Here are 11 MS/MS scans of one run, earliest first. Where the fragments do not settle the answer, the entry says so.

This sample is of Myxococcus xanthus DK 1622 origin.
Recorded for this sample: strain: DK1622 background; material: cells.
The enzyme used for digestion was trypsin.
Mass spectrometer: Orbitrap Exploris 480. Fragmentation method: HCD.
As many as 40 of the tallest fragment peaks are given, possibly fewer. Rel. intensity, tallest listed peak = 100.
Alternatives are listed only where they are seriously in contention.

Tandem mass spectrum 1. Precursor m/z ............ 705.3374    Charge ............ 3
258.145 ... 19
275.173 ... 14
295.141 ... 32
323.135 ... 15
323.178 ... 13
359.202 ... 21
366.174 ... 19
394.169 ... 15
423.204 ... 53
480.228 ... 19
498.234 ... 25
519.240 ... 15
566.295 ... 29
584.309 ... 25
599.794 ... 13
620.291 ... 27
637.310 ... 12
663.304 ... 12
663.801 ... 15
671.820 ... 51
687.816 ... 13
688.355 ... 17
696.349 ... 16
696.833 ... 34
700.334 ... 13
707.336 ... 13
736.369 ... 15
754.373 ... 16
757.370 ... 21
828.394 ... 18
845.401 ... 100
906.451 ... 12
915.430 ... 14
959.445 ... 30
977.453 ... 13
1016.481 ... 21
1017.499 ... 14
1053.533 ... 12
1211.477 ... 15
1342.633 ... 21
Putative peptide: STPAATATAPGASANPQTEDQK [probable, 90%]
Labelled peaks:
258.145 ... 19 a3
275.173 ... 14 y2
295.141 ... 32 none
323.135 ... 15 none
323.178 ... 13 none
359.202 ... 21 none
366.174 ... 19 none
394.169 ... 15 none
423.204 ... 53 y7²⁺
480.228 ... 19 y8²⁺
498.234 ... 25 int(PGASAN)
519.240 ... 15 y4
566.295 ... 29 none
584.309 ... 25 none
599.794 ... 13 none
620.291 ... 27 y5
637.310 ... 12 none
663.304 ... 12 y13-NH3²⁺
663.801 ... 15 y13-NH3²⁺ 13C
671.820 ... 51 y13²⁺
687.816 ... 13 none
688.355 ... 17 none
696.349 ... 16 none
696.833 ... 34 none
700.334 ... 13 none
707.336 ... 13 y14²⁺
736.369 ... 15 none
754.373 ... 16 b9-H2O
757.370 ... 21 none
828.394 ... 18 none
845.401 ... 100 y7
906.451 ... 12 none
915.430 ... 14 none
959.445 ... 30 y8
977.453 ... 13 none
1016.481 ... 21 none
1017.499 ... 14 none
1053.533 ... 12 none
1211.477 ... 15 none
1342.633 ... 21 y13

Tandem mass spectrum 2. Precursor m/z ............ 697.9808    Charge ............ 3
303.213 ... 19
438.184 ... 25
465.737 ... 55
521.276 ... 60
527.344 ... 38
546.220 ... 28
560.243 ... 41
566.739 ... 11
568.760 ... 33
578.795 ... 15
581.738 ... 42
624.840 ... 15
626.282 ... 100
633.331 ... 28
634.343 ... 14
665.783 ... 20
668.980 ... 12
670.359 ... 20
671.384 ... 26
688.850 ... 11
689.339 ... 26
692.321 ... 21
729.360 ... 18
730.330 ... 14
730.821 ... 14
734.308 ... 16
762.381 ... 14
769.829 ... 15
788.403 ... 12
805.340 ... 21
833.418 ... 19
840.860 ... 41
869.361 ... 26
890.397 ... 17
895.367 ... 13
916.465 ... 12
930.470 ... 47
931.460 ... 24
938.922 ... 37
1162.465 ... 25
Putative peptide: SGAPVAAAPDESAPAEGGSEKR plus a calcium ion in place of two protons (+37.947 Da), site not determined [probable, 90%]
Labelled peaks:
303.213 ... 19 y2
438.184 ... 25 none
465.737 ... 55 y9²⁺
521.276 ... 60 none
527.344 ... 38 none
546.220 ... 28 none
560.243 ... 41 none
566.739 ... 11 none
568.760 ... 33 none
578.795 ... 15 none
581.738 ... 42 none
624.840 ... 15 none
626.282 ... 100 y19³⁺
633.331 ... 28 y6
634.343 ... 14 none
665.783 ... 20 none
668.980 ... 12 none
670.359 ... 20 none
671.384 ... 26 none
688.850 ... 11 none
689.339 ... 26 none
692.321 ... 21 none
729.360 ... 18 none
730.330 ... 14 none
730.821 ... 14 none
734.308 ... 16 y14²⁺
762.381 ... 14 y7
769.829 ... 15 y15²⁺
788.403 ... 12 none
805.340 ... 21 y16²⁺
833.418 ... 19 y8
840.860 ... 41 y17²⁺
869.361 ... 26 none
890.397 ... 17 y18²⁺
895.367 ... 13 none
916.465 ... 12 none
930.470 ... 47 y9
931.460 ... 24 none
938.922 ... 37 y19²⁺
1162.465 ... 25 b13

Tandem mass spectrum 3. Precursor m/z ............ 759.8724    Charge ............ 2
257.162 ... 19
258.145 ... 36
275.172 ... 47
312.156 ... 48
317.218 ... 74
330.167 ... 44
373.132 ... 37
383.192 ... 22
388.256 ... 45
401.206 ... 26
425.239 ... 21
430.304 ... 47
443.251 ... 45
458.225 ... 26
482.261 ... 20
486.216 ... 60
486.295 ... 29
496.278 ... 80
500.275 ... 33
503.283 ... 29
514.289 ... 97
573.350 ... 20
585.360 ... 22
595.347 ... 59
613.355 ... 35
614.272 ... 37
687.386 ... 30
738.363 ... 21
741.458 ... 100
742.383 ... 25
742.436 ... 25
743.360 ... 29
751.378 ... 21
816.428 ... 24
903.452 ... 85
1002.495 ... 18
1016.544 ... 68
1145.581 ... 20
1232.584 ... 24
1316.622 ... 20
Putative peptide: ATNSELSEARQELA [probable, 90%]
Labelled peaks:
257.162 ... 19 none
258.145 ... 36 none
275.172 ... 47 none
312.156 ... 48 none
317.218 ... 74 none
330.167 ... 44 none
373.132 ... 37 none
383.192 ... 22 none
388.256 ... 45 none
401.206 ... 26 none
425.239 ... 21 none
430.304 ... 47 none
443.251 ... 45 none
458.225 ... 26 none
482.261 ... 20 none
486.216 ... 60 none
486.295 ... 29 none
496.278 ... 80 none
500.275 ... 33 none
503.283 ... 29 none
514.289 ... 97 none
573.350 ... 20 none
585.360 ... 22 none
595.347 ... 59 none
613.355 ... 35 none
614.272 ... 37 none
687.386 ... 30 y6
738.363 ... 21 none
741.458 ... 100 none
742.383 ... 25 none
742.436 ... 25 none
743.360 ... 29 none
751.378 ... 21 p-NH3²⁺
816.428 ... 24 y7
903.452 ... 85 y8
1002.495 ... 18 none
1016.544 ... 68 y9
1145.581 ... 20 y10
1232.584 ... 24 none
1316.622 ... 20 b12

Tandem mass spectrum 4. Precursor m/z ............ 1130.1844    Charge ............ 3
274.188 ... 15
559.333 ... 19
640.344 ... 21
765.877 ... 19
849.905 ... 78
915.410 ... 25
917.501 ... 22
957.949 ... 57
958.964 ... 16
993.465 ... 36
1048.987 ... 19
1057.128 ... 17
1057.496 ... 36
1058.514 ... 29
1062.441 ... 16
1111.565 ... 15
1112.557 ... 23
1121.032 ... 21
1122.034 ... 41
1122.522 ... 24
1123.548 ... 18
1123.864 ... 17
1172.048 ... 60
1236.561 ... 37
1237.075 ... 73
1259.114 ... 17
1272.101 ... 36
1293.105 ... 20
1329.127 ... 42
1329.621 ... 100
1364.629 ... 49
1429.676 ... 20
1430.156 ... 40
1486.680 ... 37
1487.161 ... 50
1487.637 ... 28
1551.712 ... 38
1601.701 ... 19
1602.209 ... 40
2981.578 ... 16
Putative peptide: ALTEDEANAETQQASEPAFEEYRPELYER with an M+2 precursor [probable, 90%]
Labelled peaks:
274.188 ... 15 none
559.333 ... 19 none
640.344 ... 21 none
765.877 ... 19 y11²⁺
849.905 ... 78 y13²⁺
915.410 ... 25 b9
917.501 ... 22 none
957.949 ... 57 y15²⁺
958.964 ... 16 none
993.465 ... 36 y16²⁺
1048.987 ... 19 y17-NH3²⁺
1057.128 ... 17 none
1057.496 ... 36 y17²⁺
1058.514 ... 29 none
1062.441 ... 16 none
1111.565 ... 15 none
1112.557 ... 23 none
1121.032 ... 21 none
1122.034 ... 41 none
1122.522 ... 24 none
1123.548 ... 18 none
1123.864 ... 17 none
1172.048 ... 60 y19²⁺
1236.561 ... 37 y20²⁺
1237.075 ... 73 none
1259.114 ... 17 none
1272.101 ... 36 y21²⁺
1293.105 ... 20 none
1329.127 ... 42 y22²⁺
1329.621 ... 100 y22²⁺ 13C
1364.629 ... 49 y23²⁺
1429.676 ... 20 none
1430.156 ... 40 none
1486.680 ... 37 y25²⁺
1487.161 ... 50 none
1487.637 ... 28 none
1551.712 ... 38 none
1601.701 ... 19 y27²⁺
1602.209 ... 40 y27²⁺ 13C
2981.578 ... 16 none

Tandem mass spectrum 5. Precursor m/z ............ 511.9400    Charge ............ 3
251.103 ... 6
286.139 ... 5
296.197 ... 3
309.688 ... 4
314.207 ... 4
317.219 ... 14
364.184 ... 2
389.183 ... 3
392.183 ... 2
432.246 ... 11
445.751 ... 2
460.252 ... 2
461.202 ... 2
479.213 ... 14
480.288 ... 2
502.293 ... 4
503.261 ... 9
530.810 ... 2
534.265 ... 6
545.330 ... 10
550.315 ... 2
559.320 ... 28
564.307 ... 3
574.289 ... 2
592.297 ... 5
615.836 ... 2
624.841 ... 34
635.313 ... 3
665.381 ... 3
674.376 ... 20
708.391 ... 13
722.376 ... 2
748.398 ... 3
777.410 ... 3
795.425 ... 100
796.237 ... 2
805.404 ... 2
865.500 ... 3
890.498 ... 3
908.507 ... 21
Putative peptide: GEVMGTLLDVTSRR [probable, 90%]
Labelled peaks:
251.103 ... 6 none
286.139 ... 5 b3
296.197 ... 3 none
309.688 ... 4 y5²⁺
314.207 ... 4 none
317.219 ... 14 none
364.184 ... 2 none
389.183 ... 3 int(VMGT)
392.183 ... 2 none
432.246 ... 11 none
445.751 ... 2 none
460.252 ... 2 none
461.202 ... 2 none
479.213 ... 14 none
480.288 ... 2 y8²⁺
502.293 ... 4 none
503.261 ... 9 none
530.810 ... 2 y9²⁺
534.265 ... 6 none
545.330 ... 10 none
550.315 ... 2 y10-H2O²⁺
559.320 ... 28 y10²⁺
564.307 ... 3 none
574.289 ... 2 none
592.297 ... 5 none
615.836 ... 2 y11-H2O²⁺
624.841 ... 34 y11²⁺
635.313 ... 3 none
665.381 ... 3 none
674.376 ... 20 y12²⁺
708.391 ... 13 none
722.376 ... 2 none
748.398 ... 3 none
777.410 ... 3 none
795.425 ... 100 none
796.237 ... 2 none
805.404 ... 2 none
865.500 ... 3 none
890.498 ... 3 none
908.507 ... 21 none

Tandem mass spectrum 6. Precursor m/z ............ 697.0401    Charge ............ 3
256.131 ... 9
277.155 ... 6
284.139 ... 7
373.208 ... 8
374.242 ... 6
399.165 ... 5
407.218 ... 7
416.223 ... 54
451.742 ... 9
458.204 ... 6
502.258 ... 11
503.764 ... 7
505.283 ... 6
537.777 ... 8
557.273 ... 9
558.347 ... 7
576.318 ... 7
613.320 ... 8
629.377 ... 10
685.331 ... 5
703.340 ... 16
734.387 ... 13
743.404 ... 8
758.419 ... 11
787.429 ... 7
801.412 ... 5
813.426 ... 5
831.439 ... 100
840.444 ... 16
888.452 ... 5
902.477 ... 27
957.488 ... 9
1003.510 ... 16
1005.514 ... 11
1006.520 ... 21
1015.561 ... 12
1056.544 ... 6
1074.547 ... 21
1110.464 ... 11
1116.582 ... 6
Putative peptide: VSSPIEVQYAIAPGTAMVQK [confident, 99%]
Labelled peaks:
256.131 ... 9 b3-H2O
277.155 ... 6 none
284.139 ... 7 none
373.208 ... 8 none
374.242 ... 6 y3
399.165 ... 5 none
407.218 ... 7 y8-H2O²⁺
416.223 ... 54 y8²⁺
451.742 ... 9 y9²⁺
458.204 ... 6 int(PGTAM)
502.258 ... 11 none
503.764 ... 7 none
505.283 ... 6 y4
537.777 ... 8 none
557.273 ... 9 int(PGTAMV)
558.347 ... 7 none
576.318 ... 7 y5
613.320 ... 8 b6
629.377 ... 10 none
685.331 ... 5 none
703.340 ... 16 none
734.387 ... 13 y7
743.404 ... 8 none
758.419 ... 11 none
787.429 ... 7 none
801.412 ... 5 none
813.426 ... 5 y8-H2O
831.439 ... 100 y8
840.444 ... 16 b8
888.452 ... 5 none
902.477 ... 27 y9
957.488 ... 9 none
1003.510 ... 16 b9
1005.514 ... 11 none
1006.520 ... 21 none
1015.561 ... 12 y10
1056.544 ... 6 b10-H2O
1074.547 ... 21 b10
1110.464 ... 11 none
1116.582 ... 6 none

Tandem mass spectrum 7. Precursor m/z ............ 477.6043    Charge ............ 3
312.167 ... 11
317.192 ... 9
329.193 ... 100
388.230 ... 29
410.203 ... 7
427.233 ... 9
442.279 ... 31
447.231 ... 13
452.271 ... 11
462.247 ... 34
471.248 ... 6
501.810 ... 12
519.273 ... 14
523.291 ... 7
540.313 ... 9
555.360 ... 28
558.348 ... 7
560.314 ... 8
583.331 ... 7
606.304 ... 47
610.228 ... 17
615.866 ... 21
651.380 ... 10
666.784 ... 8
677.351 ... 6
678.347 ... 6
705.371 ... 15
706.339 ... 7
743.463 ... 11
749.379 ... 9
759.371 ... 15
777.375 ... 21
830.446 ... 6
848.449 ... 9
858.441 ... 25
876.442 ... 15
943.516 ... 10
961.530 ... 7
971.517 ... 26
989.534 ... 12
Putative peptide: not identified

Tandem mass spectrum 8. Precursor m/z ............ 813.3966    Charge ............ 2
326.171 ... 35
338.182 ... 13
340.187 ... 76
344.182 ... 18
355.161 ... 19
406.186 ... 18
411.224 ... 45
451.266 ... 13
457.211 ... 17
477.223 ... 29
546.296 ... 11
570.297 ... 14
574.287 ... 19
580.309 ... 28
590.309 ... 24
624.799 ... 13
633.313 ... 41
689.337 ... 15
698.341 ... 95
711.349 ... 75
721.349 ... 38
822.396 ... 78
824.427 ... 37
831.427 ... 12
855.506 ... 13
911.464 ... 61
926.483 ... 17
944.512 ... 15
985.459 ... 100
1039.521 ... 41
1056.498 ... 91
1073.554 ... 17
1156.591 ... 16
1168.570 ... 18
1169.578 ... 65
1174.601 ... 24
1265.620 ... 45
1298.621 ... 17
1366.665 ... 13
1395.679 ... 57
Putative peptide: MVPELAYTMLAC(+57.02)AR [confident, 99%]
Labelled peaks:
326.171 ... 35 int(VPE)
338.182 ... 13 none
340.187 ... 76 int(PEL)
344.182 ... 18 none
355.161 ... 19 none
406.186 ... 18 y3
411.224 ... 45 int(PELA)
451.266 ... 13 none
457.211 ... 17 b4
477.223 ... 29 y4
546.296 ... 11 none
570.297 ... 14 b5
574.287 ... 19 int(PELAY)
580.309 ... 28 none
590.309 ... 24 y5
624.799 ... 13 none
633.313 ... 41 none
689.337 ... 15 y12-H2O²⁺
698.341 ... 95 y12²⁺
711.349 ... 75 none
721.349 ... 38 y6
822.396 ... 78 y7
824.427 ... 37 none
831.427 ... 12 none
855.506 ... 13 none
911.464 ... 61 none
926.483 ... 17 none
944.512 ... 15 none
985.459 ... 100 y8
1039.521 ... 41 none
1056.498 ... 91 y9
1073.554 ... 17 none
1156.591 ... 16 none
1168.570 ... 18 none
1169.578 ... 65 y10
1174.601 ... 24 none
1265.620 ... 45 none
1298.621 ... 17 y11
1366.665 ... 13 none
1395.679 ... 57 y12

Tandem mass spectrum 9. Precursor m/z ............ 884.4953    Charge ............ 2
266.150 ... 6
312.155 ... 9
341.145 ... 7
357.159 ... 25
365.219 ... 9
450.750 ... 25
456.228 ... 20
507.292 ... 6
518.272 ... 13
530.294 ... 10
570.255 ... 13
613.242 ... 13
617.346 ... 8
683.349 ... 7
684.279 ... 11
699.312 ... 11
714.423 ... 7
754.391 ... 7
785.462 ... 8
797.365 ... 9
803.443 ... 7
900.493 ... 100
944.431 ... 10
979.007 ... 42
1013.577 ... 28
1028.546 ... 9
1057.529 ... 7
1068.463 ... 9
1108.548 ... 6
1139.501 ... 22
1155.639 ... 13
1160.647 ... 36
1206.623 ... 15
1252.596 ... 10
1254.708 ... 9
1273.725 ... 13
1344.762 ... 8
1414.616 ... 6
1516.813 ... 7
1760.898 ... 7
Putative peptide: ILESAVEQLAAITGQKP [probable, 90%]
Labelled peaks:
266.150 ... 6 none
312.155 ... 9 none
341.145 ... 7 none
357.159 ... 25 none
365.219 ... 9 none
450.750 ... 25 none
456.228 ... 20 none
507.292 ... 6 none
518.272 ... 13 none
530.294 ... 10 y5
570.255 ... 13 none
613.242 ... 13 none
617.346 ... 8 none
683.349 ... 7 none
684.279 ... 11 none
699.312 ... 11 none
714.423 ... 7 y7
754.391 ... 7 none
785.462 ... 8 none
797.365 ... 9 none
803.443 ... 7 none
900.493 ... 100 none
944.431 ... 10 none
979.007 ... 42 none
1013.577 ... 28 none
1028.546 ... 9 none
1057.529 ... 7 none
1068.463 ... 9 none
1108.548 ... 6 none
1139.501 ... 22 none
1155.639 ... 13 y11
1160.647 ... 36 none
1206.623 ... 15 none
1252.596 ... 10 none
1254.708 ... 9 y12
1273.725 ... 13 none
1344.762 ... 8 none
1414.616 ... 6 none
1516.813 ... 7 none
1760.898 ... 7 none

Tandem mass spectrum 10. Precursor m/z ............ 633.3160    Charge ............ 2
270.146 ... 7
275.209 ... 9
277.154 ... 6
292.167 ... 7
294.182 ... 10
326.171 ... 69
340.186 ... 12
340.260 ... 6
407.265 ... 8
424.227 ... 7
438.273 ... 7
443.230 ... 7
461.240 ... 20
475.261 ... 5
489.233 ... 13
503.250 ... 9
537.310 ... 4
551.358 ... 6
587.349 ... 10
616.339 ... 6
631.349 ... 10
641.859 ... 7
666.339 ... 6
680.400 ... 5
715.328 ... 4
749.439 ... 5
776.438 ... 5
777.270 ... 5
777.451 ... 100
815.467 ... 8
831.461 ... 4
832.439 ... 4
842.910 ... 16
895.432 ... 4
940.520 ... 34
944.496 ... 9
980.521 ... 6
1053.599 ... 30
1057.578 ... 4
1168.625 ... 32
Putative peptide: IYFIEC(+57.02)NPLP [possible, 60%]
Labelled peaks:
270.146 ... 7 none
275.209 ... 9 none
277.154 ... 6 b2
292.167 ... 7 none
294.182 ... 10 none
326.171 ... 69 none
340.186 ... 12 none
340.260 ... 6 none
407.265 ... 8 none
424.227 ... 7 b3
438.273 ... 7 none
443.230 ... 7 none
461.240 ... 20 none
475.261 ... 5 none
489.233 ... 13 none
503.250 ... 9 none
537.310 ... 4 b4
551.358 ... 6 none
587.349 ... 10 none
616.339 ... 6 none
631.349 ... 10 none
641.859 ... 7 none
666.339 ... 6 b5
680.400 ... 5 none
715.328 ... 4 none
749.439 ... 5 none
776.438 ... 5 none
777.270 ... 5 none
777.451 ... 100 none
815.467 ... 8 none
831.461 ... 4 none
832.439 ... 4 none
842.910 ... 16 none
895.432 ... 4 none
940.520 ... 34 none
944.496 ... 9 none
980.521 ... 6 none
1053.599 ... 30 none
1057.578 ... 4 none
1168.625 ... 32 none

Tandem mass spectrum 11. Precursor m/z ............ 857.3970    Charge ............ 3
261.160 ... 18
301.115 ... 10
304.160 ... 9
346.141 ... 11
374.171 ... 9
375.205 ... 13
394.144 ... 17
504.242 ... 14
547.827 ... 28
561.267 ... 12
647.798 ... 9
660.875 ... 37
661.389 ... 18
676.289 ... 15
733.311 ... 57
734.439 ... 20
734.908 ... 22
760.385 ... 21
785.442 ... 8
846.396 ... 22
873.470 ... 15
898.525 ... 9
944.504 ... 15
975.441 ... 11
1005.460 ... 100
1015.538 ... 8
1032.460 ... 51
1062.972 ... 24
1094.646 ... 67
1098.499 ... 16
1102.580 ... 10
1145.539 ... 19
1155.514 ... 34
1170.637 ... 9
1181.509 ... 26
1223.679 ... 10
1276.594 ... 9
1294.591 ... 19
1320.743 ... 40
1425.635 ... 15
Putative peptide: LFNADPDTDAVIMIGEIGGDAEER with a sodium ion in place of a proton (+21.982 Da); the site is not settled [probable, 90%]
Labelled peaks:
261.160 ... 18 b2
301.115 ... 10 int(NAD)
304.160 ... 9 y2
346.141 ... 11 none
374.171 ... 9 none
375.205 ... 13 b3
394.144 ... 17 none
504.242 ... 14 y4
547.827 ... 28 none
561.267 ... 12 b5
647.798 ... 9 none
660.875 ... 37 none
661.389 ... 18 none
676.289 ... 15 y6
733.311 ... 57 y7
734.439 ... 20 none
734.908 ... 22 none
760.385 ... 21 none
785.442 ... 8 none
846.396 ... 22 y8
873.470 ... 15 none
898.525 ... 9 none
944.504 ... 15 none
975.441 ... 11 y9
1005.460 ... 100 y19²⁺
1015.538 ... 8 none
1032.460 ... 51 y10
1062.972 ... 24 y20²⁺
1094.646 ... 67 none
1098.499 ... 16 y21²⁺
1102.580 ... 10 none
1145.539 ... 19 y11
1155.514 ... 34 y22²⁺
1170.637 ... 9 none
1181.509 ... 26 b11
1223.679 ... 10 none
1276.594 ... 9 y12
1294.591 ... 19 b12
1320.743 ... 40 none
1425.635 ... 15 b13